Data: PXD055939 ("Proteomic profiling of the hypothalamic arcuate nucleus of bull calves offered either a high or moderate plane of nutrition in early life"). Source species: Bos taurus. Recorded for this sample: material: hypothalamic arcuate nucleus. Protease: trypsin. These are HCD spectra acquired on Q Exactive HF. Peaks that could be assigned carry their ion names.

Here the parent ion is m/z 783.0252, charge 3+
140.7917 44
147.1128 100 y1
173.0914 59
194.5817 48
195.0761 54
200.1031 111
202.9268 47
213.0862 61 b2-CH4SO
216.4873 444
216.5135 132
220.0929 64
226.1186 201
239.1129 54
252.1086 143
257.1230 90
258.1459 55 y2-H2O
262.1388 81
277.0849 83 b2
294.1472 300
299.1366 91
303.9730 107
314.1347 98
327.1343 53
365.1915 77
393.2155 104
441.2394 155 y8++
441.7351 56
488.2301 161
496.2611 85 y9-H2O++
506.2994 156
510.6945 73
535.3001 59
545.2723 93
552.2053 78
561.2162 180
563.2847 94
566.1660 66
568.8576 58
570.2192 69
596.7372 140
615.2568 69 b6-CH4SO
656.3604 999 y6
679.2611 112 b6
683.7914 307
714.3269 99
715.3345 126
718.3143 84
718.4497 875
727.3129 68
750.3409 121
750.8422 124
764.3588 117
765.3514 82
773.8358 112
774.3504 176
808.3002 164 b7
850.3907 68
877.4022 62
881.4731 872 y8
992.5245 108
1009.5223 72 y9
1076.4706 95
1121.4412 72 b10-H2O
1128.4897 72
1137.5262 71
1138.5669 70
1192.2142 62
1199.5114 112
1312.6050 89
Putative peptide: M[Oxidation]ESSDIETETAQQPQPPSVEK
How sure: 0.90
Formula: C96H155N25O41S
Cleavages seen: 7 of 20
Species: Bos taurus
Order taken from the database: M1-E2, S3-I6, T8-Q12, P14-Q15, P16-E20